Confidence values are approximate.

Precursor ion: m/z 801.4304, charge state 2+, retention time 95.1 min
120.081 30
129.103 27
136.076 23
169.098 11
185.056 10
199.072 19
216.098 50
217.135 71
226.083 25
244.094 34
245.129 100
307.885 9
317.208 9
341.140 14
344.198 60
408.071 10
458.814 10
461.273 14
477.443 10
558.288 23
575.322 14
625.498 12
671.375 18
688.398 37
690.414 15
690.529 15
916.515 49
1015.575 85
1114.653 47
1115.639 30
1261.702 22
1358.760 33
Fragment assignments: 461.27 = y4; 575.32 = y5 +N; 688.40 = y6 +L; 916.52 = y8 +DI; 1015.58 = y9 +V; 1114.65 = y10 +V; 1261.70 = y11 +F; 1358.76 = y12 +P; 244.09 = b2 +NE; 341.14 = b3 +P; 129.10 = y1-H2O; 558.29 = y5-NH3; 671.38 = y6-NH3; 226.08 = b2-H2O; 216.10 = a2; 217.14 = int(PF-CO); 245.13 = int(PF); 344.20 = int(PFV); 120.08 = immonium F
Best candidate: NEPFVVDILNSLNK, 0.99
Mods: none | Chemical formula: C72H116N18O23 | Monoisotopic mass: 1600.8461 Da | Backbone bonds with an ion: 8 of 13 | Measured neutral mass: 1600.846 Da | Stretches of unproven order: N1-E2, D7-I8, S11-K14

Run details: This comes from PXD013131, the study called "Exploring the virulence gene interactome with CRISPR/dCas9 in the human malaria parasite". Species sampled: Plasmodium falciparum 3D7. Experimental condition: strain: 3D7. Digestion of the proteins employed trypsin. Fragmentation was carried out by HCD, with Q Exactive HF-X as the instrument.